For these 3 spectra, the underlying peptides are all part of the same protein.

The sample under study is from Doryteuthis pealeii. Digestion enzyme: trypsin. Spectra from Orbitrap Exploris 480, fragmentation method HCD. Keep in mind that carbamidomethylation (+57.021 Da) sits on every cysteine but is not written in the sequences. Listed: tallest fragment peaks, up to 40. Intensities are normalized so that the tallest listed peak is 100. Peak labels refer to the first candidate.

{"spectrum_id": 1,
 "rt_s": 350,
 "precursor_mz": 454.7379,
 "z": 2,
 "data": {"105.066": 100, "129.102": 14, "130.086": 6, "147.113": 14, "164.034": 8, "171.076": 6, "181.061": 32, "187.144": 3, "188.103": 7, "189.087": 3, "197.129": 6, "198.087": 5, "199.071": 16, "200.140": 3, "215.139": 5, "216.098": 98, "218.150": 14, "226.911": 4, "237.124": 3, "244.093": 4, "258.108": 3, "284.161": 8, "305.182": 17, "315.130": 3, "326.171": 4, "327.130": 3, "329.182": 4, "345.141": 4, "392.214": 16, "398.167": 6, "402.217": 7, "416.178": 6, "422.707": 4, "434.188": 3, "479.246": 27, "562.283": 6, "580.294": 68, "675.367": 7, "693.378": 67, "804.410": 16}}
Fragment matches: b2+ at 216.098; y6+ at 580.294; y7+ at 693.378; y5+ at 479.246; y3+ at 305.182; b2-NH3+ at 199.071; y4+ at 392.214; y8-NH3+ at 804.410; y2+ at 218.150; y1-H2O+ at 129.102; y1+ at 147.113; a2+ at 188.103; y7-H2O+ at 675.367; y8-H2O++ at 402.217; y1-NH3+ at 130.086; int. IT-H2O at 197.129; y6-H2O+ at 562.283; int. TS-H2O at 171.076; b2-H2O+ at 198.087; int. IT at 215.139; b3+ at 329.182; int. TS at 189.087; y2-H2O+ at 200.140; int. IT-CO at 187.144
Peptide call: SQITSSSAK - confident, 99%

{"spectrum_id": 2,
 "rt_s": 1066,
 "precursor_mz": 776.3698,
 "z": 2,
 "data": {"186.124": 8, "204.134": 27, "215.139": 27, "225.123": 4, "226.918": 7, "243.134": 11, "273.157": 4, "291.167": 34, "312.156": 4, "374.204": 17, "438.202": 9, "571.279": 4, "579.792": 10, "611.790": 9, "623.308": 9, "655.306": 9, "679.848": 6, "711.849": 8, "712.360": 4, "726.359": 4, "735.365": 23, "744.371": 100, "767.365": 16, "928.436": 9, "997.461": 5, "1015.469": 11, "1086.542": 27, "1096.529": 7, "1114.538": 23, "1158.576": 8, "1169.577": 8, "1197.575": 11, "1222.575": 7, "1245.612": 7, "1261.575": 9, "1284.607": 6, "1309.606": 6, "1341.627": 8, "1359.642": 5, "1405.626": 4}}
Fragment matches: p-CH4SO++ at 744.371; y3+ at 291.167; a2+ at 215.139; y2+ at 204.134; a10+ at 1086.542; b10+ at 1114.538; y4-CH4SO+ at 374.204; p-H2O++ at 767.365; b11-CH4SO+ at 1197.575; b9+ at 1015.469; b2+ at 243.134; y11-CH4SO++ at 579.792; y4+ at 438.202; y12-CH4SO++ at 623.308; y11++ at 611.790; y12++ at 655.306; b8+ at 928.436; b11+ at 1261.575; b13-CH4SO+ at 1341.627; y11-CH4SO+ at 1158.576; y2-H2O+ at 186.124; y13++ at 711.849; y11+ at 1222.575; y12-CH4SO+ at 1245.612; b10-H2O+ at 1096.529; y13-CH4SO++ at 679.848; b12-CH4SO+ at 1284.607; y12+ at 1309.606; b9-H2O+ at 997.461; b3-H2O+ at 312.156; b13+ at 1405.626; b2-H2O+ at 225.123; b6+ at 712.360; y3-H2O+ at 273.157
Peptide call: ELSPERSESVM[+15.9949]SGK - confident, 99%

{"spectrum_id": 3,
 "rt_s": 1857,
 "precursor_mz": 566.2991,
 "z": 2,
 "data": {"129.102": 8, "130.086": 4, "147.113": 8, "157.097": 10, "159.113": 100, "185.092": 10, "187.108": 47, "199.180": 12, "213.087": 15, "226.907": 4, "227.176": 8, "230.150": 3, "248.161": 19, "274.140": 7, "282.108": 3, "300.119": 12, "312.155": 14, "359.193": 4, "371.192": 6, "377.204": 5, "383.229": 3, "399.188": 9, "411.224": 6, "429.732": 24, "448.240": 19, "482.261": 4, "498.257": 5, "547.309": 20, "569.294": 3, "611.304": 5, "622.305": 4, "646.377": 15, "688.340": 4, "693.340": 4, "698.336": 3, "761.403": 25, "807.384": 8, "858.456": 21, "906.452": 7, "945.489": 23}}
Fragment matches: a2+ at 159.113; b2+ at 187.108; y7+ at 761.403; y8++ at 429.732; y9+ at 945.489; y8+ at 858.456; y5+ at 547.309; y4+ at 448.240; y2+ at 248.161; y6+ at 646.377; int. PD at 213.087; int. PDV at 312.155; int. SPD at 300.119; int. SP-CO at 157.097; int. SP at 185.092; int. VSPD at 399.188; y1+ at 147.113; y1-H2O+ at 129.102; b3+ at 274.140; int. PDVV at 411.224; b4+ at 371.192; y3+ at 377.204; int. PDVVAE at 611.304; y3-H2O+ at 359.193; int. PDVVA at 482.261; y1-NH3+ at 130.086; y2-H2O+ at 230.150; int. SPD-H2O at 282.108
Peptide call: SVSPDVVAETK - confident, 99%

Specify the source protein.
Neurofilament protein (NF220, Q25388).

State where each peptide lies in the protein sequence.
SVSPDVVAETK (491-501), ELSPERSESVMSGK (820-833), SQITSSSAK (834-842).

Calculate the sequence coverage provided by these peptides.
The sequence coverage is 34 of 1200 residues, equal to 3%.